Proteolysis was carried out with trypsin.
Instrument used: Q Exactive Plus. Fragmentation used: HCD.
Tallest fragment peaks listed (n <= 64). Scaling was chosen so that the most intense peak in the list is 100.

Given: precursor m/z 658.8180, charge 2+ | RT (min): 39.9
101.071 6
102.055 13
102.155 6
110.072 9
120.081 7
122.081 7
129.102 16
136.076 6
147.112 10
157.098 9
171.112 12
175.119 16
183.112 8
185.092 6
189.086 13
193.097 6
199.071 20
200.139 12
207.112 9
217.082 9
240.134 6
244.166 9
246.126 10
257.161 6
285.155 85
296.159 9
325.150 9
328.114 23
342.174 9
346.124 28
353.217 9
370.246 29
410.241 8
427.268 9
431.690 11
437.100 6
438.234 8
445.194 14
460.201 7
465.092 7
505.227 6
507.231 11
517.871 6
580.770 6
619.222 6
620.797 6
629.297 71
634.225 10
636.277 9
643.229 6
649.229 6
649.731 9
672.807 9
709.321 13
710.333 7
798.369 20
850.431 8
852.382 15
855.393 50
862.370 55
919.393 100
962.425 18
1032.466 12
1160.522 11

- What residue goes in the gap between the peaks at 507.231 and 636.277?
  That is a gap of 129.046, so it matches glutamate (E) (residue mass 129.043).

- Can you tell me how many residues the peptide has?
  12 residues in total.

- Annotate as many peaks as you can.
    175.119 y(1)
  507.231 y(4)
  636.277 y(5)
  862.370 y(7)
  431.690 y(7)^2+
  919.393 y(8)
  460.201 y(8)^2+
  171.112 b(2)
  285.155 b(3)
  798.369 y(7)-CH4SO
  855.393 y(8)-CH4SO
  438.234 b(5)-NH3
  257.161 a(3)
  342.174 GNIG internal
  102.055 immonium E

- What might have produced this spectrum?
  LGNIGPEEAM(+15.99)NR
Chance of being right: 99%
Other possibilities: none close

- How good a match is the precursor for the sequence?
  Referenced to the computed m/z of 658.8168, the error is +1.8 ppm.

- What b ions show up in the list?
  b2 and b3.

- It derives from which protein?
  ACB domain-containing protein (AXG93_2024s1020, A0A176VJE2), residues 277 to 288.

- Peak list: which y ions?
  y1, y4, y5, y7 and y8.